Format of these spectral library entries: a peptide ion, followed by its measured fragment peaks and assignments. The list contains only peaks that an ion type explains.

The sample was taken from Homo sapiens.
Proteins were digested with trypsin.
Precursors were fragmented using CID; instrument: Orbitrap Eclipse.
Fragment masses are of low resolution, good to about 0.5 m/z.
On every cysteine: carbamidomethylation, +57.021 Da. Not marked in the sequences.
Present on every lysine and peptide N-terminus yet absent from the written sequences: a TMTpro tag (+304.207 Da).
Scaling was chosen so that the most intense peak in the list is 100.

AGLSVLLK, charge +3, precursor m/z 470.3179
[282.78, 12] [y2²⁺]; [339.29, 5] [y3²⁺]; [357.79, 12] [b5-H2O²⁺]; [366.85, 14] [b5²⁺]
[423.48, 100] [b6²⁺]; [451.32, 83] [y1]; [452.30, 18] [y1 13C]; [480.12, 31] [b7²⁺]
[518.39, 12] [a3]; [546.33, 3] [b3]; [564.39, 44] [y2]; [565.37, 12] [y2 13C]
[677.42, 2] [y3]; [732.44, 15] [b5]; [733.47, 5] [b5 13C]; [845.56, 9] [b6]
[846.46, 15] [y5-NH3]; [847.44, 5] [y5-NH3 13C]
Confidence in the match: firm